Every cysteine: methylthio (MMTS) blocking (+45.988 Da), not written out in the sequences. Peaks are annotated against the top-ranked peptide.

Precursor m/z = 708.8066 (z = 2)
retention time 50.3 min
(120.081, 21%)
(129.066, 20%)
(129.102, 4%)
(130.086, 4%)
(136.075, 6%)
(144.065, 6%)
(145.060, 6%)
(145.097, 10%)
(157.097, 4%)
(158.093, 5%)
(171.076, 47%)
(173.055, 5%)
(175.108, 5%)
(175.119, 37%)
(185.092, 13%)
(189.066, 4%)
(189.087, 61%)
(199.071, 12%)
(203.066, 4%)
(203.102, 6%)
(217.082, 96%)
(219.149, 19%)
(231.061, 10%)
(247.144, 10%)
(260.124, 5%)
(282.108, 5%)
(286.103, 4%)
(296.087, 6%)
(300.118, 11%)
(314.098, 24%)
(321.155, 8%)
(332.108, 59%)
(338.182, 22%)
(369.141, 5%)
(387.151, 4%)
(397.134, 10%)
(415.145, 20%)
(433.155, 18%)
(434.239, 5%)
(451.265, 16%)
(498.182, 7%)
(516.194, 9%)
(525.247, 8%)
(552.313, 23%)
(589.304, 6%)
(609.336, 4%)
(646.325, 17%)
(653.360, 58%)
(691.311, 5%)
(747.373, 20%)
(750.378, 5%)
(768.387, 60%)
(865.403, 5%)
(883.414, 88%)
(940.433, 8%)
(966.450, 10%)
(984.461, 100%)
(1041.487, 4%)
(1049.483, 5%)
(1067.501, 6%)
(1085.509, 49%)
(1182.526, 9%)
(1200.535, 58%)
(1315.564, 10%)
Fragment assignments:
- y1, 175.119
- y2, 338.182
- y3, 451.265
- y4, 552.313
- y5, 653.360
- y6, 768.387
- y7, 883.414
- y8, 984.461
- y9, 1085.509
- y10, 1200.535
- y11, 1315.564
- b2, 217.082
- b3, 332.108
- b4, 433.155
- y1-NH3, 158.093
- y2-NH3, 321.155
- y3-NH3, 434.239
- y6-H2O, 750.378
- y7-H2O, 865.403
- y8-H2O, 966.450
- y9-H2O, 1067.501
- y10-H2O, 1182.526
- b2-H2O, 199.071
- b3-H2O, 314.098
- b4-H2O, 415.145
- b5-H2O, 516.194
- a2, 189.087
- int TT-CO, 175.108
- int TT-H2O, 185.092
- int DD-CO, 203.066
- int TT, 203.102
- int DD, 231.061
- immonium Y, 136.075
Match: TDDTTDDTTLYR 99%
Explained intensity: 76%
Backbone bonds with an ion: 11 of 11
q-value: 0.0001
Source protein: Uncharacterized protein (AXG93_2381s1380, A0A176VQ56)
Protein's organism: Marchantia polymorpha
Precursor neutral mass: 1415.599 Da
Stretches of unproven order: none

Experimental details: The analysed material came from Marchantia polymorpha. Proteins were proteolysed with trypsin. The mass spectrometer used was Orbitrap Exploris 480, with HCD as the fragmentation method.